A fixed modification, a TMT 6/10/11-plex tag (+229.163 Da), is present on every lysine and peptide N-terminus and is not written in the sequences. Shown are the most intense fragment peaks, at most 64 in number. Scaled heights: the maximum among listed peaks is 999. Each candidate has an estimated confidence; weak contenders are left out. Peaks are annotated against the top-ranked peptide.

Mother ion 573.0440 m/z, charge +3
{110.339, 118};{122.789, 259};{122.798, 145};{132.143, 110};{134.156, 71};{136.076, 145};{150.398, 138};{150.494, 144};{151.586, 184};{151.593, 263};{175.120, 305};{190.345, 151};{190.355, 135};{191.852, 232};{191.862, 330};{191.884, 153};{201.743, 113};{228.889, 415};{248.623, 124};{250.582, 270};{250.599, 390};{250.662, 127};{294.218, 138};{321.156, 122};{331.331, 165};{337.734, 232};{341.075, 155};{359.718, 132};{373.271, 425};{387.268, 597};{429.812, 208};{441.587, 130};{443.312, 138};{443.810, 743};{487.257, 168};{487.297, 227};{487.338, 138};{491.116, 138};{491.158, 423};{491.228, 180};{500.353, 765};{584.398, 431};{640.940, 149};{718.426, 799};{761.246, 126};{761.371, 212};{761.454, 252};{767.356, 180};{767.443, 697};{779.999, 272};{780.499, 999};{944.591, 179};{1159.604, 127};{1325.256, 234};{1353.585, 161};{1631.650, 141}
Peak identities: 175.120 -> y1 +R | 718.426 -> y6 | 359.718 -> y6^2 | 944.591 -> y8 +LI | 294.218 -> b1^2 +K | 337.734 -> b2^2 +S | 387.268 -> b3^2 +V | 443.810 -> b4^2 +L | 500.353 -> b5^2 +I | 584.398 -> b7^2 +PA | 640.940 -> b8^2 +I | 321.156 -> y2-NH3 | 136.076 -> Imm-Y
Suggested sequence: KSVLIPAIVYR
Chance of being right: 99%
Elemental formula: C76[13C]8H143N17[15N]2O18 | Calculated monoisotopic mass: 1716.1068 Da | Precursor error: +2.0 ppm | Share of listed intensity explained: 33% | Bond coverage: 8 of 10 | From protein: YfhO family protein (E6L36_04760, A0A508YPG6) | Location: 491-501 | Observed mass: 1716.110 Da

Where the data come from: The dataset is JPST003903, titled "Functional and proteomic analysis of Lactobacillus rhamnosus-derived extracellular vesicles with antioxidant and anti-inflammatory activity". The sample originates from Lacticaseibacillus rhamnosus. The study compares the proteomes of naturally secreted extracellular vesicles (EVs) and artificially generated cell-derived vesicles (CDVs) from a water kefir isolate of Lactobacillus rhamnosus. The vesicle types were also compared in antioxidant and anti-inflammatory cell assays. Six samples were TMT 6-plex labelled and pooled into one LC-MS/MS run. Experimental condition: strain: BS-Pro-8 (KCTC 15876BP); material: bacterial vesicles (extracellular vesicles and cell-derived vesicles, pooled); method: TMT 6-plex, nano-LC C18, Orbitrap Exploris 480; tmt channels: extracellular vesicles and cell-derived vesicles. Proteolysis: trypsin. The method of fragmentation was HCD.